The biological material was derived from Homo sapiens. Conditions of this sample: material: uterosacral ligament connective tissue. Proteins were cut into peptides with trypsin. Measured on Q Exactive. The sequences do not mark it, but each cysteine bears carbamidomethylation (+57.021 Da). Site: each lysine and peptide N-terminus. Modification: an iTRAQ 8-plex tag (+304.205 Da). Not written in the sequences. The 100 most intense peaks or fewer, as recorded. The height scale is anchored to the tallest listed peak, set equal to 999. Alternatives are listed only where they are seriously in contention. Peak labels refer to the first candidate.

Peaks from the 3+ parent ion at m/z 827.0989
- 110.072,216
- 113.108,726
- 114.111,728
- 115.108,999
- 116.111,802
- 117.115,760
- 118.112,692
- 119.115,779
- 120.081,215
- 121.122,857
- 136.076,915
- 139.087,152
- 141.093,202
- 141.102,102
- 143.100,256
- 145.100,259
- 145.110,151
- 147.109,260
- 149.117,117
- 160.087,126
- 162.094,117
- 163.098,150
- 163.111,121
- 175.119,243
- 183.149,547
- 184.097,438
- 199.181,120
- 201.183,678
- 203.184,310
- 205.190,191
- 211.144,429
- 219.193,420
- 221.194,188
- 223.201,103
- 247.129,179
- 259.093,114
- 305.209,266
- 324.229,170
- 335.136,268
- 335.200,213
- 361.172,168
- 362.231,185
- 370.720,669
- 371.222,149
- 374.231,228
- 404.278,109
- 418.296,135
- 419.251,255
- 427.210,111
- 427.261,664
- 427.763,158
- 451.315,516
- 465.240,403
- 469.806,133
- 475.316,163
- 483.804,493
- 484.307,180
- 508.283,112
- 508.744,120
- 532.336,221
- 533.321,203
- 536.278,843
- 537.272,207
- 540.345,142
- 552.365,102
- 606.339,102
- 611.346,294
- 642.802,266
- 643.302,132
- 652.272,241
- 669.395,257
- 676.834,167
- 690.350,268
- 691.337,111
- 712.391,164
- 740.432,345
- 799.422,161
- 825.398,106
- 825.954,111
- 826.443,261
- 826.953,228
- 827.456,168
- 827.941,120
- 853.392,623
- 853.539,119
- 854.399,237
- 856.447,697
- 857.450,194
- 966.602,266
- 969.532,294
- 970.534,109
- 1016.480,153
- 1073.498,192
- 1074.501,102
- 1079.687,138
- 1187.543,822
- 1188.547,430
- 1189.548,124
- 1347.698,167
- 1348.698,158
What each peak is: 115.108 reporter | 136.076 Y immonium | 121.122 reporter | 536.278 b2 | 1187.543 b8 | 116.111 reporter | 119.115 reporter | 117.115 reporter | 114.111 reporter | 113.108 reporter | 856.447 y5 | 118.112 reporter | 451.315 y1 | 1188.547 b8 M+1 | 465.240 b1 | 969.532 y6 | 611.346 y2 | 335.136 int. YGN | 690.350 b4 | 305.209 whole tag | 652.272 int. PGYYGN | 857.450 y5 M+1 | 1073.498 b7 | 324.229 int. PLL | 712.391 y3 | 799.422 y4 | 1016.480 b6 | 1189.548 b8 M+2 | 508.283 a2 | 970.534 y6 M+1 | 1074.501 b7 M+1
Plausible peptides:
#1 CAPGYYGNPLLIGSTCK	0.99
Precursor error: -4.5 ppm
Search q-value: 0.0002
Species: Homo sapiens
Stretches of unproven order: P3-G4, P9-L11